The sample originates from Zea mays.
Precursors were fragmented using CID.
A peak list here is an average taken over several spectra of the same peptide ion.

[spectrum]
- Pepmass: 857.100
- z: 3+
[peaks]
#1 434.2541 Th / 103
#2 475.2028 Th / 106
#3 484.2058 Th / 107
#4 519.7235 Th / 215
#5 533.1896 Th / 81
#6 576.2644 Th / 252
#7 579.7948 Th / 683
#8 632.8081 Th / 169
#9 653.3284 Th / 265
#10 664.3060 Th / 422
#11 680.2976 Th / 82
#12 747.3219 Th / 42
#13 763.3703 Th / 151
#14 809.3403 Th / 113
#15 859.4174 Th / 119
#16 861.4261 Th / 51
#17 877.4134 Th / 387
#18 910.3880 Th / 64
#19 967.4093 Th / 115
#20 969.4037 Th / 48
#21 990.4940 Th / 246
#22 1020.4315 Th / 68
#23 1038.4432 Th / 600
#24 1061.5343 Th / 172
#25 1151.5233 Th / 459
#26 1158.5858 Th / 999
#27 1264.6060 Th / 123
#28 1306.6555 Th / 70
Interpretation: LYQM[Oxidation]QETGALLFPAINVN[Deamidated]DSVTK [0.99]
Chemical formula: C114H181N27O38S; Monoisotopic mass: 2568.2782 Da; Explained intensity: 81%; Cleavages seen: 14 of 22; Order not fixed by the main ion series: L1-Q5, N18-D19, S20-K23
Annotated peaks: y11 (1158.59), y11^2+ (579.79), b9 (1038.44), b10 (1151.52), y6 (664.31), y8 (877.41), y12^2+ (653.33), y9 (990.49), y10 (1061.53), y7 (763.37), b11 (1264.61), b8 (967.41), b6 (809.34), y4 (434.25), b5 (680.30), int QM[Oxidation]QE (533.19), b9-H2O (1020.43), b7 (910.39)